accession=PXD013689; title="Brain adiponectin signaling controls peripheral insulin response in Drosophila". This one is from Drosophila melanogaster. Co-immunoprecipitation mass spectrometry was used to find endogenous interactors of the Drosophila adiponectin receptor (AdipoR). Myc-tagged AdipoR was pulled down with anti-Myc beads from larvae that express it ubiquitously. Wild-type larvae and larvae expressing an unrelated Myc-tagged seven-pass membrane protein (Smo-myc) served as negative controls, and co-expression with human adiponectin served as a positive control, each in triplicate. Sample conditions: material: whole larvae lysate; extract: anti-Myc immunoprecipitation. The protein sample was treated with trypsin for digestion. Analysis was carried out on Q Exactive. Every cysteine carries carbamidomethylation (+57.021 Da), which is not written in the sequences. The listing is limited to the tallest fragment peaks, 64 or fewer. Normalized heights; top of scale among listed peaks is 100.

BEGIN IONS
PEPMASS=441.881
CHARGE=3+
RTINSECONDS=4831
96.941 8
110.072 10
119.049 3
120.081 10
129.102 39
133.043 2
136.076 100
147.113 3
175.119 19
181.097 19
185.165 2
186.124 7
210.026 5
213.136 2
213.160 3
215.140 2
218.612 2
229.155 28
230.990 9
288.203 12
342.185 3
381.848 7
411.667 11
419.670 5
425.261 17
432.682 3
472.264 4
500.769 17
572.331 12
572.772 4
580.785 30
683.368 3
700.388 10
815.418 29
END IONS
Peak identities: y1 175.119, y2 288.203, y3 425.261, y3++ 213.136, y4 572.331, y5 700.388, y6 815.418, y7++ 472.264, y8++ 500.769, y9++ 580.785, y5-NH3 683.368, y5-NH3++ 342.185, int. GK 186.124, H immonium 110.072, F immonium 120.081, C(cam) immonium 133.043, Y immonium 136.076
What it could be:
1) YCGKDQFHIR (0.99)
Mods: only the fixed ones; Theoretical neutral mass: 1322.6190 Da; Explained intensity: 65%; Cleavages seen: 9 of 9; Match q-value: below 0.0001; Source protein: Large ribosomal subunit protein uL16 (RpL10, O61231); Protein positions: 79-88; Precursor neutral mass: 1322.621 Da